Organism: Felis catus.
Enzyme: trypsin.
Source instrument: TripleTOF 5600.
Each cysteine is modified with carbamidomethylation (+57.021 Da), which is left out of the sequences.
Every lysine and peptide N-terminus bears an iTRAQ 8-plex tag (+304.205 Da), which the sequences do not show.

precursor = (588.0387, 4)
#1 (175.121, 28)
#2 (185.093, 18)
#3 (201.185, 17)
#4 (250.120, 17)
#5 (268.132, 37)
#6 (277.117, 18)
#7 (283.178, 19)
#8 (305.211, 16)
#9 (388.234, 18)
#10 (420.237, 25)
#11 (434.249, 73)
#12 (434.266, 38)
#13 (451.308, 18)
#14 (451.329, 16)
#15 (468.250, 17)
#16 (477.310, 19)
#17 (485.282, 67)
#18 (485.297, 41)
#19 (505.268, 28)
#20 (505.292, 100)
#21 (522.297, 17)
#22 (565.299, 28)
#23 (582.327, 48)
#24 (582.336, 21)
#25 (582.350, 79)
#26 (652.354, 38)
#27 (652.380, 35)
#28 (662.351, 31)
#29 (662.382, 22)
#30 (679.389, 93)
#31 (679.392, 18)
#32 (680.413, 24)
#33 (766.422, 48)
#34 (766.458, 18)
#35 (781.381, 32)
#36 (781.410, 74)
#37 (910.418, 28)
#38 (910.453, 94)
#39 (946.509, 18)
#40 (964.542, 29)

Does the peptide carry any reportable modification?
No, none.

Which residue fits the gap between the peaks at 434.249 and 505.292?
A residue mass of 71.037, that of alanine (A), matches the observed gap of 71.043.

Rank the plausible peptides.
EAFEEMEGASPTSPPPGGVR (firm)

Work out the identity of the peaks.
175.121  y1 +R
388.234  y4 +GGV
485.282  y5 +P
582.336  y6 +P
679.389  y7 +P
766.422  y8 +S
434.249  b1 +E
505.292  b2 +A
652.354  b3 +F
781.410  b4 +E
910.453  b5 +E
468.250  y5-NH3
565.299  y6-NH3
662.351  y7-NH3
946.509  y10-H2O
185.093  int. SP
277.117  int. FE
305.211  intact tag

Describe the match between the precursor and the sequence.
Calculation gives m/z 588.0388, hence an error of -0.2 ppm.

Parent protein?
Tensin 1 (TNS1, A0ABI7Y9K7), residues 1131 to 1150.

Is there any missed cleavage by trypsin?
None were missed.